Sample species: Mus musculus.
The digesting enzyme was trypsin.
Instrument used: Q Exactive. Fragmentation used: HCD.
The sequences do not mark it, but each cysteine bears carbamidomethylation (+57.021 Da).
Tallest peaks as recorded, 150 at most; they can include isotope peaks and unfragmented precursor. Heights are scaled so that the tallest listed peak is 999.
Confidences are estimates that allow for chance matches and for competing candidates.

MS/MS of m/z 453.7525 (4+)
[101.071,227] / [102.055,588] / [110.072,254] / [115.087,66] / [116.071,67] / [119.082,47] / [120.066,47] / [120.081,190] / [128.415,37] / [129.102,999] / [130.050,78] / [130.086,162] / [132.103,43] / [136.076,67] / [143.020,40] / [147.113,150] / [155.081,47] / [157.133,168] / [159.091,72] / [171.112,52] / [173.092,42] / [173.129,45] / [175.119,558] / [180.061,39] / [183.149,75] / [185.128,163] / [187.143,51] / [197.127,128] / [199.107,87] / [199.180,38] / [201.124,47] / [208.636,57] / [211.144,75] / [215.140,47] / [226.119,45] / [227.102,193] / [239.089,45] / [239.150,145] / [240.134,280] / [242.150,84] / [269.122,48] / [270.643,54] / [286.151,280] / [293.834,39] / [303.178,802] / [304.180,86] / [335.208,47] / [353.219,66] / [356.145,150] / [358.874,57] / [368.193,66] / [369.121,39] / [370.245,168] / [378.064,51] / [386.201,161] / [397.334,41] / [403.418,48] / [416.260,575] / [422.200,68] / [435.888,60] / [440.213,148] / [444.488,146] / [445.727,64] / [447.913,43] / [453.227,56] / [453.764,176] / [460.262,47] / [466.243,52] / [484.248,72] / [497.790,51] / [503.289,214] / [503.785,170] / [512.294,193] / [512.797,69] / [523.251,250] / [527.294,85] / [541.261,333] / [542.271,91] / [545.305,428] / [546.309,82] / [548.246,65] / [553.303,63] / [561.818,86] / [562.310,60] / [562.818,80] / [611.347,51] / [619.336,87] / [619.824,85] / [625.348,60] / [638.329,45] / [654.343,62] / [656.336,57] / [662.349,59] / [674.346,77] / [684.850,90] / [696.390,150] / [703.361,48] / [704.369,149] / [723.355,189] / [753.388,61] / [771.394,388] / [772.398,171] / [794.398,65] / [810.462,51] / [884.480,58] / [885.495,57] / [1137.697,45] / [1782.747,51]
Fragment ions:
175.119  y1+ +R
303.178  y2+ +Q
416.260  y3+ +I
208.636  y3++
545.305  y4+ +E
674.346  y5+ +E
771.394  y6+ +P
386.201  y6++
884.480  y7+ +L
466.243  b12+++
286.151  y2-NH3+
527.294  y4-H2O+
656.336  y5-H2O+
753.388  y6-H2O+
497.790  y8-H2O++
561.818  y9-H2O++
562.310  y9-NH3++
440.213  b4-H2O+
541.261  b5-H2O+
654.343  b6-H2O+
512.294  b9-H2O++
625.348  b11-H2O++
102.055  a1+
173.092  a2+
183.149  internal-LP-CO
187.143  internal-TL-CO
197.127  internal-TL-H2O
199.107  internal-PE-CO
211.144  internal-LP
215.140  internal-TL
227.102  internal-PE
242.150  internal-LQ
356.145  internal-PEE
370.245  internal-LQK
101.071  immonium Q
304.180  y2+ isotope
512.797  b9-H2O++ isotope
546.309  y4+ isotope
562.818  y9-NH3++ isotope
772.398  y6+ isotope
Peptide: EAKETLQKLPEEIQR [99%]
PTMs: none | Chemical formula: C78H134N22O27 | Precursor error: +1.1 ppm | Intensity explained: 51% | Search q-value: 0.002 | Precursor neutral mass: 1810.981 Da | Order taken from the database: E1-K8